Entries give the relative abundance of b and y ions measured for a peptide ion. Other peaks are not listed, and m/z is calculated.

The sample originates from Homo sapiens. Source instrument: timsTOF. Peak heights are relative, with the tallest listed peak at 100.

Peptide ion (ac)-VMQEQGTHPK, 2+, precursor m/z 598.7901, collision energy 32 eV
244.166	88	y2
273.127	33	b2
381.224	71	y3
401.185	100	b3
530.228	49	b4
539.294	42	y5
667.352	35	y6
715.308	52	b6
796.395	87	y7
924.453	60	y8
953.415	25	b8
1050.467	60	b9
1055.494	54	y9

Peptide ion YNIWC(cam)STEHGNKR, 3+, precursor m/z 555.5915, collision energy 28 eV
278.114	37	b2
303.214	18	y2
306.172	44	y5++
391.198	16	b3
421.217	28	y7++
464.733	39	y8++
474.278	37	y4
544.749	50	y9++
577.277	19	b4
611.337	19	y5
637.788	100	y10++
694.330	40	y11++
737.308	26	b5
740.380	18	y6
751.352	22	y12++
841.427	16	y7
928.460	18	y8
1088.490	31	y9
1274.569	11	y10

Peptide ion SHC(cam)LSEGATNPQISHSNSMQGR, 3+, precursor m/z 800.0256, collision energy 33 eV
225.098	82	b2
585.245	59	b5
641.778	63	b12++
779.346	69	y7
943.394	62	b9
1003.437	60	y9
1007.474	79	y19++
1087.489	100	y20++

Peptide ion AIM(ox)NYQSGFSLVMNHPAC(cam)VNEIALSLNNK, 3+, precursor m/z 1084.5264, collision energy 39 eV
332.164	54	b3
375.199	79	y3
488.283	49	y4
609.270	74	b5
688.399	23	y6
737.329	27	b6
824.361	35	b7
840.430	24	y15++
1001.563	29	y9
1028.451	33	b9
1069.048	100	y19++
1214.609	64	y22++
1322.155	47	y24++

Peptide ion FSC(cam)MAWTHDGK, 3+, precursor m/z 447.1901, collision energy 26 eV
204.134	55	y2
319.161	63	y3
372.177	35	y6++
395.138	33	b3
456.220	100	y4
473.216	44	y8++
526.179	33	b4
553.231	18	y9++
557.268	66	y5
596.747	71	y10++
597.216	44	b5
597.229	32	b10++
743.347	63	y6
814.384	71	y7
945.425	47	y8
1105.455	44	y9

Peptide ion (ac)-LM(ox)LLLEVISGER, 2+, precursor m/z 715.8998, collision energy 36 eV
303.137	53	b2
416.221	41	b3
448.215	20	y4
529.305	20	b4
561.299	23	y5
642.390	48	b5
660.367	100	y6
771.432	16	b6
789.410	49	y7
870.500	23	b7
902.494	79	y8
983.585	20	b8
1015.578	21	y9
1128.662	38	y10

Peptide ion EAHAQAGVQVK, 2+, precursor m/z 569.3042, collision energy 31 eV
246.181	52	y2
338.146	56	b3
374.240	55	y3
473.308	46	y4
530.330	79	y5
537.242	100	b5
601.367	58	y6
608.279	35	b6
665.300	44	b7
729.425	64	y7
764.369	96	b8
800.462	87	y8
892.427	33	b9
937.521	38	y9
991.496	24	b10